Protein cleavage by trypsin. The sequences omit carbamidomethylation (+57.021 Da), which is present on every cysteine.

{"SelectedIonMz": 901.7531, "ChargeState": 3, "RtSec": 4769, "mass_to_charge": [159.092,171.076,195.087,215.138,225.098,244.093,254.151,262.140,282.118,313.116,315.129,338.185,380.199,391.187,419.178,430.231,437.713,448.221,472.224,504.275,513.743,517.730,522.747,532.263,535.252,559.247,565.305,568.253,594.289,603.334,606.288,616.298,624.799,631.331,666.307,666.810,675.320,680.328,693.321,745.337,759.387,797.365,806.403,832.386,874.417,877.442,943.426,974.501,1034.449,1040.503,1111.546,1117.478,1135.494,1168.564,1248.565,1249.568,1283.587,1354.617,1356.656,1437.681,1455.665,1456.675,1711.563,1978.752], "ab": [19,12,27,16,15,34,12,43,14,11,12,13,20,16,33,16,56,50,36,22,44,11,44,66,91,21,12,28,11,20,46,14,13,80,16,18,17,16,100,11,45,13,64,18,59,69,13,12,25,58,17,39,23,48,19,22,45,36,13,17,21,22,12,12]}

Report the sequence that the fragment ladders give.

The neutral mass calculated from the precursor m/z 901.7531 and charge 3+ is 2702.237 Da.

Reading the y ions from the C-terminus, with water plus a proton (19.018) as the start:
y2 262.140: +243.122 = a gap that could be D + K, or R + S
y3 448.221: +186.081 = W
y4 535.252: +87.031 = S
y5 606.288: +71.036 = A
y6 693.321: +87.033 = S
y7 806.403: +113.082 = L/I
y8 877.442: +71.039 = A
y9 1040.503: +163.061 = Y
y10 1111.546: +71.043 = A
y11 1168.564: +57.018 = G
y12 1283.587: +115.023 = D
y13 1354.617: +71.030 = A
y14 1455.665: +101.048 = T
Between the last y ion and the whole peptide (MH+): 1247.58 = an open gap

b series | from N-terminus | start H+ (1.007):
b2 195.087: +194.080 = a gap that could be G + H
b3 282.118: +87.031 = S
b4 419.178: +137.060 = H
b5 532.263: +113.085 = L/I
b6 631.331: +99.068 = V
b7 759.387: +128.056 = Q
b8 874.417: +115.030 = D
b9 1034.449: +160.032 = C(+57.02)
b10 1135.494: +101.045 = T
b11 1248.565: +113.071 = L/I

Combined: [gap 194.080]SHLVQDCTLTADGAYALSASW[gap 243.122]. These steps give only the mass of each gap. L = Leu or Ile.

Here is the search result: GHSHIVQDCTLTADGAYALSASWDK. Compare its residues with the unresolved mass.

194.080: GH, 194.080 by calculation
243.122: DK, 243.122 by calculation
The peptide's calculated mass is 2702.239 Da.

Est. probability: 99%
Peak identities: 262.140: y2+, 448.221: y3+, 535.252: y4+, 606.288: y5+, 693.321: y6+, 806.403: y7+, 877.442: y8+, 1040.503: y9+, 1111.546: y10+, 1168.564: y11+, 1283.587: y12+, 1354.617: y13+, 1455.665: y14+, 195.087: b2+, 282.118: b3+, 419.178: b4+, 532.263: b5+, 631.331: b6+, 759.387: b7+, 380.199: b7++, 874.417: b8+, 437.713: b8++, 1034.449: b9+, 517.730: b9++, 1135.494: b10+, 568.253: b10++, 1248.565: b11+, 624.799: b11++, 675.320: b12++, 832.386: b16++, 1437.681: y14-H2O+, 1117.478: b10-H2O+, 559.247: b10-H2O++, 666.307: b12-H2O++, 666.810: b12-NH3++, 391.187: a4+, 603.334: a6+, 215.138: internal TL, 225.098: internal HS, 244.093: internal QD, 315.129: internal ADGA, 338.185: internal SHI, 159.092: imm W, 1249.568: b11+ isotope, 1456.675: y14+ isotope